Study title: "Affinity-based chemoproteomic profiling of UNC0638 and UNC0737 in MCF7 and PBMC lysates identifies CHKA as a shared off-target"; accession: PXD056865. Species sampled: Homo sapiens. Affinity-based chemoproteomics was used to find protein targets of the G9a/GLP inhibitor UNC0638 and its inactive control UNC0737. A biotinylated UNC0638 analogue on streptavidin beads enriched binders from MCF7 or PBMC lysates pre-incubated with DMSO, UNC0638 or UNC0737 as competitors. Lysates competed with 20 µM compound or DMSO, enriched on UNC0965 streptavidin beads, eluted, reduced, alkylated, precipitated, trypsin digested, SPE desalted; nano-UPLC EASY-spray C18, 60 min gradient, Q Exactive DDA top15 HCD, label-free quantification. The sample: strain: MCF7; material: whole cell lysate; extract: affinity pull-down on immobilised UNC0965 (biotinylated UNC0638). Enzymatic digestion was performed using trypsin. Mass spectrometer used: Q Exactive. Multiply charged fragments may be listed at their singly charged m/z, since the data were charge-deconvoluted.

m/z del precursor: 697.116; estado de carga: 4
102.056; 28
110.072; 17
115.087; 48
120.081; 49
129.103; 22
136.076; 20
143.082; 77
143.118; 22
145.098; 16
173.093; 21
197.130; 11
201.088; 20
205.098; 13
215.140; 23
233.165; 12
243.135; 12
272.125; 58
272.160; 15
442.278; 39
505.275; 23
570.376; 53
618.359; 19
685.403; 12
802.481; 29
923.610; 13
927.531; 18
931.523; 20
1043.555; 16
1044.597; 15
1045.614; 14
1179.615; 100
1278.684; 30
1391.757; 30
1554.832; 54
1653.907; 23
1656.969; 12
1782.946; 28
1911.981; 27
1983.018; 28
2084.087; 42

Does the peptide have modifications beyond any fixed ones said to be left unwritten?
No reportable modification.

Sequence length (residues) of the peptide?
Residue count: 25.

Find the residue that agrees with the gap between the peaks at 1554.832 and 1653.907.
The step is 99.075; valine (V) has residue mass 99.068 and matches it.

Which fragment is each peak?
{"442.278": "y4", "570.376": "y5 +K", "685.403": "y6 +D", "927.531": "y8 +EL", "1179.615": "y10 +HD", "1278.684": "y11 +V", "1391.757": "y12 +L", "1554.832": "y13 +Y", "1653.907": "y14 +V", "1782.946": "y15 +E", "1911.981": "y16 +E", "1983.018": "y17 +A", "2084.087": "y18 +T", "143.082": "b2 +AA", "272.125": "b3 +E", "115.087": "a2", "145.098": "internal-TA-CO", "173.093": "internal-TA", "197.130": "internal-LT-H2O", "201.088": "internal-AE", "205.098": "internal-FG", "215.140": "internal-LT", "243.135": "internal-EL", "272.160": "internal-GLT", "102.056": "imm(E)", "110.072": "imm(H)", "120.081": "imm(F)", "136.076": "imm(Y)"}

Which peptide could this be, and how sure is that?
* AAELFGLTAEEVYLVHDELDKPLGR [99%]

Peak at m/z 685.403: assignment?
Identity of m/z 685.403: y6 - the last 6 residues (DKPLGR), charge 1+.

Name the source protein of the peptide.
Peptidyl-tRNA hydrolase (PTRH1, Q86Y79), residues 105 to 129.